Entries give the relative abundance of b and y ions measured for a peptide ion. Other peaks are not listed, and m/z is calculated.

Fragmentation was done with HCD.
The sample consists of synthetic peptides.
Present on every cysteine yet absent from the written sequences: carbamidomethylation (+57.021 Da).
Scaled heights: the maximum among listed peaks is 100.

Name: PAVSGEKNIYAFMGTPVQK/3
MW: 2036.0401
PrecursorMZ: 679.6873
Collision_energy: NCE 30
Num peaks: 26
147.113 38 y1
169.097 69 b2
268.166 34 b3
275.171 15 y2
355.198 11 b4
392.203 8 b8^2
448.745 15 b9^2
471.293 65 y4
530.277 8 b10^2
541.262 23 b6
565.796 13 b11^2
572.340 9 y5
629.362 100 y6
639.330 17 b12^2
669.357 13 b7
760.402 83 y7
783.400 16 b8
885.448 22 y16^2
896.484 43 b9
907.471 58 y8
934.982 20 y17^2
970.501 15 y18^2
978.508 45 y9
1059.547 11 b10
1130.584 27 b11
1141.571 26 y10

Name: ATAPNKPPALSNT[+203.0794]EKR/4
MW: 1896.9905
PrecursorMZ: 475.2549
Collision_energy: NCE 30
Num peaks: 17
173.092 100 b2
175.119 23 y1
303.214 36 y2
389.216 3 b8^2
424.735 9 b9^2
432.257 9 y3
439.233 2 y10^3
552.297 15 y13^3
575.300 2 b15^3
575.976 2 y14^3
583.320 3 b6
609.820 7 y9^2
658.346 38 y10^2
722.394 3 y11^2
736.384 2 y4
848.462 13 b9
937.458 4 y6

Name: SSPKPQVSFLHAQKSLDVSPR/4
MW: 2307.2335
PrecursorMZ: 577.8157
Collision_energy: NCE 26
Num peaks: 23
175.071 36 b2
359.204 9 y3
413.226 18 y11^3
450.921 5 y12^3
458.272 23 y4
528.955 9 y14^3
550.807 14 y10^2
604.825 5 b11^2
617.664 9 b17^3
619.336 41 y11^2
625.330 5 b6
637.015 100 y17^3
675.878 14 y12^2
679.713 9 y18^3
686.383 5 y6
712.064 91 y19^3
741.074 5 y20^3
749.412 9 y13^2
768.420 9 b14^2
773.415 9 y7
792.928 18 y14^2
842.462 9 y15^2
955.018 27 y17^2

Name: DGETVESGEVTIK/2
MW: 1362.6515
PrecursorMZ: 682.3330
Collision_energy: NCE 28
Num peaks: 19
147.113 7 y1
173.056 13 b2
260.197 4 y2
302.098 27 b3
361.245 14 y3
403.146 23 b4
460.313 7 y4
481.264 1 y9^2
502.214 7 b5
531.787 2 y10^2
589.356 3 y5
631.257 3 b6
646.377 19 y6
718.289 1 b7
733.409 43 y7
862.452 100 y8
904.353 2 b9
961.520 41 y9
1062.568 34 y10

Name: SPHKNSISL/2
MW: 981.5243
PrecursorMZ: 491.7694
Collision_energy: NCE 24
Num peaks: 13
132.102 3 y1
185.092 4 b2
219.134 20 y2
322.151 2 b3
382.706 5 b7^2
399.727 100 y7^2
426.222 10 b8^2
448.253 8 y8^2
651.321 1 b6
661.388 4 y6
764.405 9 b7
798.447 8 y7
851.437 2 b8

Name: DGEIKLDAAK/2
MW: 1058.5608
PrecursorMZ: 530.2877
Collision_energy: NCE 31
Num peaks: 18
147.113 54 y1
173.056 17 b2
218.150 16 y2
289.187 46 y3
302.098 93 b3
379.742 24 y7^2
404.214 15 y4
415.182 18 b4
444.263 6 y8^2
472.774 100 y9^2
517.298 48 y5
645.393 76 y6
656.361 14 b6
758.477 47 y7
771.388 29 b7
842.425 14 b8
887.520 8 y8
913.463 15 b9

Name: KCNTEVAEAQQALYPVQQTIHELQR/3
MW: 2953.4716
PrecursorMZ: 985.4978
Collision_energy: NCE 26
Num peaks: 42
175.119 9 y1
303.178 4 y2
416.262 9 y3
502.229 6 b9^2
545.304 10 y4
566.259 8 b10^2
576.810 7 y9^2
630.288 26 b11^2
633.266 7 b5
665.806 70 b12^2
674.870 100 y11^2
682.363 18 y5
722.348 15 b13^2
732.334 19 b6
756.402 50 y12^2
795.447 3 y6
803.372 9 b7
803.880 7 b14^2
812.944 10 y13^2
848.462 9 y14^2
896.495 10 y7
912.492 7 y15^2
932.414 14 b8
1003.451 10 b9
1012.040 11 y17^2
1024.553 13 y8
1076.561 5 y18^2
1112.079 14 y19^2
1131.510 12 b10
1152.612 12 y9
1161.614 8 y20^2
1205.595 5 b21^2
1226.135 5 y21^2
1251.680 6 y10
1259.568 4 b11
1330.606 7 b12
1333.680 6 y23^2
1348.733 61 y11
1413.696 8 y24^2
1443.690 5 b13
1511.797 4 y12
1606.753 4 b14

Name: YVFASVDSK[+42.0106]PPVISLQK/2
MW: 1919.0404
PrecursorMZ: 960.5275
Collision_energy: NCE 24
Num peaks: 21
147.113 2 y1
263.139 8 b2
275.171 2 y2
410.207 10 b3
475.287 15 y4
481.245 6 b4
568.277 4 b5
588.372 7 y5
667.345 4 b6
782.372 7 b7
784.493 1 y7
829.462 7 y15^2
869.404 2 b8
881.545 100 y8
1039.510 10 b9
1051.651 11 y9
1138.683 11 y10
1253.710 27 y11
1352.778 9 y12
1439.810 13 y13
1510.848 5 y14

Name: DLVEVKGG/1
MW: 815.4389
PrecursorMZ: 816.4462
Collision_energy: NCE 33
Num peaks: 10
229.118 100 b2
261.156 49 y3
328.187 74 b3
360.224 18 y4
457.229 64 b4
489.267 8 y5
556.298 6 b5
588.335 3 y6
701.419 2 y7
741.414 4 b7

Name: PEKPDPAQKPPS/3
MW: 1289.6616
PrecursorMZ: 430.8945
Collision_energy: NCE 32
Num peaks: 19
203.103 22 y2
227.103 15 b2
284.142 24 b5^2
300.155 100 y3
332.669 6 b6^2
355.198 10 b3
362.703 15 y7^2
368.187 6 b7^2
428.250 12 y4
468.743 4 y9^2
496.264 2 b9^2
532.790 2 y10^2
556.309 6 y5
567.277 16 b5
627.346 7 y6
724.399 9 y7
735.367 3 b7
863.426 2 b8
936.479 2 y9

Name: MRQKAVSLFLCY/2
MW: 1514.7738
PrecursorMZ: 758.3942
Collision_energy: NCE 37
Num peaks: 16
182.081 32 y1
288.149 20 b2
342.112 100 y2
357.708 4 b6^2
401.224 10 b7^2
416.207 10 b3
455.196 4 y3
457.766 14 b8^2
531.300 6 b9^2
544.302 18 b4
615.340 27 b5
714.408 33 b6
801.440 17 b7
914.524 38 b8
1061.592 54 b9
1174.677 23 b10

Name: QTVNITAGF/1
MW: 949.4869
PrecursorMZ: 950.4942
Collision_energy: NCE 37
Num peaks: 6
166.086 23 y1
223.108 28 y2
230.114 100 b2
294.145 94 y3
329.182 49 b3
443.225 40 b4